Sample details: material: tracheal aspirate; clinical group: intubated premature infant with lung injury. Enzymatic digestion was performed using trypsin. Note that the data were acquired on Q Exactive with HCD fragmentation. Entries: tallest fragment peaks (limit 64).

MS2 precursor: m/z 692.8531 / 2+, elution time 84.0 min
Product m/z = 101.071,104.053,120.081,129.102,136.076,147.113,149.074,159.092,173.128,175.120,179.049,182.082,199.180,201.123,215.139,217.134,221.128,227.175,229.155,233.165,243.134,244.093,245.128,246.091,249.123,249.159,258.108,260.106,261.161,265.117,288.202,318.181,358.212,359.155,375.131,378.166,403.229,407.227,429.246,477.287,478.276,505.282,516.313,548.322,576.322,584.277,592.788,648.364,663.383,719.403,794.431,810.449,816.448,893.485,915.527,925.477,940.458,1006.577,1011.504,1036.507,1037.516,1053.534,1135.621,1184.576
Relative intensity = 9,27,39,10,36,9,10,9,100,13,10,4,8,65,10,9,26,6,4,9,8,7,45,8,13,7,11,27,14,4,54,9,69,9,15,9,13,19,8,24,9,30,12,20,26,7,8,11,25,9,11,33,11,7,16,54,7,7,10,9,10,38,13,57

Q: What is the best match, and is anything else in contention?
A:
* TVMQDFFIDLR 0.99

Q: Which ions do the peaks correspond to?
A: 173.128: a2, 201.123: b2, 1184.576: y9, 925.477: y7, 288.202: y2, 120.081: Imm-F, 1053.534: y8, 810.449: y6, 104.053: Imm-M, 260.106: internal MQ, 663.383: y5, 375.131: internal MQD, 261.161: internal FI, 175.120: y1, 403.229: y3, 516.313: y4, 1037.516: y8-NH3 M+1, 1036.507: y8-NH3, 233.165: internal FI-CO, 101.071: Imm-Q, 592.788: y9++, 244.093: internal QD, 584.277: y9-NH3++

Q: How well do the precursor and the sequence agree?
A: The m/z calculates to 692.8501, so the error is +4.3 ppm.

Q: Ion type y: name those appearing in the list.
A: y1, y2, y3, y4, y5, y6, y7, y8 and y9.

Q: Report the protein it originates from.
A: Complement C3 (C3, P01024), residues 824 to 834 (other genes whose proteins hold it: 1).

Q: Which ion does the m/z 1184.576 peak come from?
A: The peak at m/z 1184.576 is y9: the last 9 residues (MQDFFIDLR), charge 1+.